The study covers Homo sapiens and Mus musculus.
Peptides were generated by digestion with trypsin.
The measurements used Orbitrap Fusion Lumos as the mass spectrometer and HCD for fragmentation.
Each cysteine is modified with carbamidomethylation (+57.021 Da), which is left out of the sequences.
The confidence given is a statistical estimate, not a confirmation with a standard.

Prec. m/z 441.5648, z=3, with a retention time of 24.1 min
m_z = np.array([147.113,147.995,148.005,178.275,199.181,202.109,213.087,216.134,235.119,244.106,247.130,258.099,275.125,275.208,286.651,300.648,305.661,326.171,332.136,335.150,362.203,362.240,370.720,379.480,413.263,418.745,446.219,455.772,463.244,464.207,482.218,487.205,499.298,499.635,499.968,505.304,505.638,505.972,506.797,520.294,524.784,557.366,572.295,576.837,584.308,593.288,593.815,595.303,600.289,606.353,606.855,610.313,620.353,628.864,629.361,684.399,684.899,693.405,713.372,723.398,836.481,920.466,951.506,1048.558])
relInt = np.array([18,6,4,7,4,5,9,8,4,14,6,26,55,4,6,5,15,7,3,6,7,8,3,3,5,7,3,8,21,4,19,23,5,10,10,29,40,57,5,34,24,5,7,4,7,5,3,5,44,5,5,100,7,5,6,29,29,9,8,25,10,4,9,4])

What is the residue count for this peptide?
Residues: 10.

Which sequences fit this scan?
HHPDLIFCRK (secure)

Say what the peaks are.
y1 = 147.11, int(PD) = 213.09, int(HP) = 235.12, b4^2 = 244.11, a2 = 247.13, b2 = 275.13, b5^2 = 300.65, y4^2 = 305.66, int(PDL) = 326.17, y5^2 = 362.20, y6^2 = 418.75, y3-NH3 = 446.22, y3 = 463.24, int(FCR) = 464.21, b4 = 487.21, y8^2 = 524.78, a5 = 572.30, y9-H2O^2 = 584.31, y4-NH3 = 593.29, b5 = 600.29, y4 = 610.31, b6 = 713.37, y5 = 723.40, y6 = 836.48, y7 = 951.51, y8 = 1048.56

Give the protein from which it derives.
PHD finger-like domain-containing protein 5A (PHF5A, Q7RTV0, Homo sapiens), residues 4 to 13.

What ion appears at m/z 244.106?
That's b4^2 at m/z 244.106, in other words the first 4 residues (HHPD), charge 2+.